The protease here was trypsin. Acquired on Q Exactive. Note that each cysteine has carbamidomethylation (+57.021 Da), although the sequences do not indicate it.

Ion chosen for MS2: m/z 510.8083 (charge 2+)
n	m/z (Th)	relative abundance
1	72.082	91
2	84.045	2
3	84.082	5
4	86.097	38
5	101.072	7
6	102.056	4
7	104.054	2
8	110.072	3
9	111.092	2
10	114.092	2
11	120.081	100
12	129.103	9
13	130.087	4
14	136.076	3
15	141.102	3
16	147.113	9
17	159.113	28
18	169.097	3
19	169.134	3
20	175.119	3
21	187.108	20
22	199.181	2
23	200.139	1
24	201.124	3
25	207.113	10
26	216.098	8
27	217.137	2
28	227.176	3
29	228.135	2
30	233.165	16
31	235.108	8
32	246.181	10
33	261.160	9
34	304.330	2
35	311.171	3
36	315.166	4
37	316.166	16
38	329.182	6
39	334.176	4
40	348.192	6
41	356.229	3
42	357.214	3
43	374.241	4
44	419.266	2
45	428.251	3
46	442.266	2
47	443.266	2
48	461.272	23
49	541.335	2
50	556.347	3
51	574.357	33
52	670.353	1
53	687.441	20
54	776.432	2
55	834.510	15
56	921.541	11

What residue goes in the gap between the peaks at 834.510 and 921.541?
Between the peaks lies a gap of 87.031, matching serine (S), for which the residue mass is 87.032.

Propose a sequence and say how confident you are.
VSFLLSQVK, 99%

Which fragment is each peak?
72.082 -> imm(V); 84.045 -> imm(Q-NH3); 84.082 -> imm(K-NH3); 86.097 -> imm(L/I); 101.072 -> imm(Q); 120.081 -> imm(F); 129.103 -> y1-H2O; 130.087 -> y1-NH3; 147.113 -> y1; 159.113 -> a2; 169.097 -> b2-H2O; 187.108 -> b2; 199.181 -> int LL-CO; 200.139 -> int QV-CO; 201.124 -> int LS; 207.113 -> int SF-CO; 216.098 -> int SQ; 227.176 -> int LL; 228.135 -> int QV; 233.165 -> int FL-CO; 235.108 -> int SF; 246.181 -> y2; 261.160 -> int FL; 311.171 -> int LSQ-H2O; 315.166 -> int SQV; 316.166 -> b3-H2O; 329.182 -> int LSQ; 334.176 -> b3; 348.192 -> int SFL; 356.229 -> y3-H2O; 357.214 -> y3-NH3; 374.241 -> y3; 428.251 -> int LSQV; 442.266 -> int LLSQ; 443.266 -> y4-H2O; 461.272 -> y4; 556.347 -> y5-H2O; 574.357 -> y5; 687.441 -> y6; 834.510 -> y7; 921.541 -> y8